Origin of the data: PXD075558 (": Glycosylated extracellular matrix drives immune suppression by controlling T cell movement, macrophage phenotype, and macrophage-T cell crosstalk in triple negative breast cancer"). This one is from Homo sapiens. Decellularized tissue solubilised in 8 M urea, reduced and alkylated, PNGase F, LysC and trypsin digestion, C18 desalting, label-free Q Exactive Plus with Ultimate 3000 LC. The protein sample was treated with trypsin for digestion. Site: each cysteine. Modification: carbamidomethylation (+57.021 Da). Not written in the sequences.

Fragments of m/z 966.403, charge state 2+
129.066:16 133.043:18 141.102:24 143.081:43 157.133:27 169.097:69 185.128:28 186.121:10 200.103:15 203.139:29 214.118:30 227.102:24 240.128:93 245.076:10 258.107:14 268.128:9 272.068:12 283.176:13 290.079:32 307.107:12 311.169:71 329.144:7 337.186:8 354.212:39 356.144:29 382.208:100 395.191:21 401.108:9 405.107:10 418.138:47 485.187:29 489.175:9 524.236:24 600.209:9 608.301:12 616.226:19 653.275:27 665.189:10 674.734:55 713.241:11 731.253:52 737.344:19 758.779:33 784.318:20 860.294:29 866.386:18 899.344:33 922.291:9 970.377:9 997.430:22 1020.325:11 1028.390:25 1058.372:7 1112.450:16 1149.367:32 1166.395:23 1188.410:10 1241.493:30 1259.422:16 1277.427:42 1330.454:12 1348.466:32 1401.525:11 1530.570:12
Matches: {"AAAPAPEEEMDECEQALA": "99%"}
Matched intensity: 50%; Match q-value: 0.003; Measured neutral mass: 1930.791 Da
Marked peaks: b5 = 382.208 | b4 = 311.169 | PEEEMD internal = 731.253 | CEQ internal = 418.138 | b2 = 143.081 | a5 = 354.212 | b12 = 1241.493 | b3 = 214.118 | PEEE internal = 485.187 | y2 = 203.139 | PEE internal = 356.144 | y2-H2O = 185.128 | PAPEEE internal = 653.275 | PAPEE internal = 524.236 | b10 = 997.430 | PAPE internal = 395.191 | b8 = 737.344 | PEEEM internal = 616.226 | b9 = 866.386 | imm C(cam) = 133.043 | b11 = 1112.450 | a4 = 283.176 | b7 = 608.301 | b14 = 1530.570 | b13 = 1401.525 | a3 = 186.121 | DEC internal = 405.107 | CEQA internal = 489.175 | APAP internal = 337.186 | EQA internal = 329.144